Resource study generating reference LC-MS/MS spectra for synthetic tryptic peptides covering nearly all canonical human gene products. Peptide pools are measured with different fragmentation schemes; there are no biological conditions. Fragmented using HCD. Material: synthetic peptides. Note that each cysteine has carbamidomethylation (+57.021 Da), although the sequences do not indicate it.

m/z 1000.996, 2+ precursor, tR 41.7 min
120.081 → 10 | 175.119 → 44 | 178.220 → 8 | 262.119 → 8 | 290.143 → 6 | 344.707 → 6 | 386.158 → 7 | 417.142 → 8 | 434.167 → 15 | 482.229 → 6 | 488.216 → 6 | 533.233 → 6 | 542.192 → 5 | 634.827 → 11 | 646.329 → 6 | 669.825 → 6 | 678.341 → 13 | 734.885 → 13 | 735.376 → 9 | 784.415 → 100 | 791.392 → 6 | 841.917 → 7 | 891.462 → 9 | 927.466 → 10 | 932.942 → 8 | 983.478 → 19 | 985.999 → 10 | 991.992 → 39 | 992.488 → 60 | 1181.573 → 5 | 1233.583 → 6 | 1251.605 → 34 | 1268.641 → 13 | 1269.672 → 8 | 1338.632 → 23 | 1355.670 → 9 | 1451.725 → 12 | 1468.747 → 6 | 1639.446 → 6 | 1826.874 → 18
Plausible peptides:
1) FNGDVLSPSYIQSFRDR (0.99)
Modified residues: none
Formula: C89H133N25O28
Theoretical neutral mass: 1999.9752 Da
Matched intensity: 80%
Observed mass: 1999.977 Da
Assignments:
175.12 → y1
290.14 → y2
1268.64 → y10
634.83 → y10++
1355.67 → y11
678.34 → y11++
1468.75 → y12
734.89 → y12++
784.42 → y13++
841.92 → y14++
927.47 → y16++
262.12 → b2
434.17 → b4
533.23 → b5
646.33 → b6
1826.87 → b16
791.39 → y6-NH3
1251.61 → y10-NH3
1338.63 → y11-NH3
669.83 → y11-NH3++
1451.73 → y12-NH3
417.14 → b4-NH3
991.99 → parent-H2O++
992.49 → parent-NH3++
120.08 → F immonium